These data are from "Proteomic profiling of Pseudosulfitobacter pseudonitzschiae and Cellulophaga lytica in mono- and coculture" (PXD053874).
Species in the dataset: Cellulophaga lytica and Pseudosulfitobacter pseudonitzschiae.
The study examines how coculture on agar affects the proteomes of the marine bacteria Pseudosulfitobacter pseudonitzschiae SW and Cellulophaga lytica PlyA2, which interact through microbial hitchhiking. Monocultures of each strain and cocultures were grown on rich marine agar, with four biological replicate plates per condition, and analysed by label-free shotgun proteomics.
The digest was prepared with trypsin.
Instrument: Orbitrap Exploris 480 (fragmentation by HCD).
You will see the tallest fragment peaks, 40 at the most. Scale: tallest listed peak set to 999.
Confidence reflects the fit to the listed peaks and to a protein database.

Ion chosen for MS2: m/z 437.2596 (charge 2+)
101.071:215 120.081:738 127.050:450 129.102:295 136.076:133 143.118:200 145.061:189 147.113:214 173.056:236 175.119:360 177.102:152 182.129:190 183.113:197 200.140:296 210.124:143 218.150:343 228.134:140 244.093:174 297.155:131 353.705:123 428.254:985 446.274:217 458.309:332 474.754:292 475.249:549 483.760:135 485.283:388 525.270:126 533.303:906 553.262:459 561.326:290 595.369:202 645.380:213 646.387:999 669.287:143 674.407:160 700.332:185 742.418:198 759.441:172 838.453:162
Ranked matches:
1. QVISGTLR (0.90)
Chemical formula: C37H68N12O12 | Calculated monoisotopic mass: 872.5080 Da | Precursor mass error: -3.8 ppm | Matched intensity: 35% | Backbone bonds with an ion: 4 of 7 | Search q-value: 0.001 | Protein's organism: Cellulophaga lytica
Labelled peaks:
y(1): 175.119
y(4): 446.274
y(5): 533.303
y(6): 646.387
b(2): 228.134
b(4): 428.254
b(2)-H2O: 210.124
a(1): 101.071
a(2): 200.140
Likely also present: GDAVQDQHGLLR [z=3] - b(2) 173.056, b(3) 244.093, y(4) 458.309, y(5) 595.369, y(7) 838.453